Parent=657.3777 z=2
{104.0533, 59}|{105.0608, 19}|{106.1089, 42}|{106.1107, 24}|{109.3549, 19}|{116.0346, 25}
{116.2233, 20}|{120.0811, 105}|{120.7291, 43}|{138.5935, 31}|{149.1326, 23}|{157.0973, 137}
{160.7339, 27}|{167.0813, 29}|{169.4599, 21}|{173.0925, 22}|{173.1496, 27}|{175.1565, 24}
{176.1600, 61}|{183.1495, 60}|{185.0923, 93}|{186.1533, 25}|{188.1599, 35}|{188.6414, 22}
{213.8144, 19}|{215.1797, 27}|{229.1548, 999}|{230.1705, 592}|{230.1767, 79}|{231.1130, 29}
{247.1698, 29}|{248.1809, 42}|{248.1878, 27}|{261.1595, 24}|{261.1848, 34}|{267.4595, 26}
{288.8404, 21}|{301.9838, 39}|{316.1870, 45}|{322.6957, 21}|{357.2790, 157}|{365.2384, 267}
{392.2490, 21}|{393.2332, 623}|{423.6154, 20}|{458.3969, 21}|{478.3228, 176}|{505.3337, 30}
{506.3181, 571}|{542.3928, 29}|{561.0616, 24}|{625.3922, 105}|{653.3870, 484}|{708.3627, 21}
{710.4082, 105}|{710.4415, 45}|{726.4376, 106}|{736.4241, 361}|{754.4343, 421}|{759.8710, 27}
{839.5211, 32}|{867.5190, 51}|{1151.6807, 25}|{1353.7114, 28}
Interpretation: [+229.1629]-YIFTIMSPL (confidence 0.90)
Precursor error: +8.0 ppm
Bond coverage: 7 of 8
Source protein: DNA topoisomerase 2 (Top2, P15348)
Taxon: Drosophila melanogaster
Order not shown by the fragments: P8-L9
Ion assignments: 229.1548 y2+, 393.2332 b1+, 230.1705 intact tag, 506.3181 b2+, 653.3870 b3+, 754.4343 b4+, 736.4241 b4-H2O+, 365.2384 a1+, 478.3228 a2+, 157.0973 int SP-CO, 726.4376 a4+, 625.3922 a3+, 120.0811 F immonium, 185.0923 int SP, 104.0533 M immonium, 867.5190 b5+, 316.1870 y3+, 839.5211 a5+, 167.0813 int SP-H2O, 261.1595 int IF

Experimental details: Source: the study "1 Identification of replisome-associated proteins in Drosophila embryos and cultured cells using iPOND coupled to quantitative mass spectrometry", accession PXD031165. Organism(s): Drosophila melanogaster. Recorded for this sample: material: whole embryos; time: 3-5 h after egg laying (post-MZT); extract: iPOND streptavidin pull-down of EdU-labelled nascent chromatin; multiplexed conditions: EdU pulse and thymidine chase replicates. Proteins were cut into peptides with trypsin. Fragmentation mode: HCD.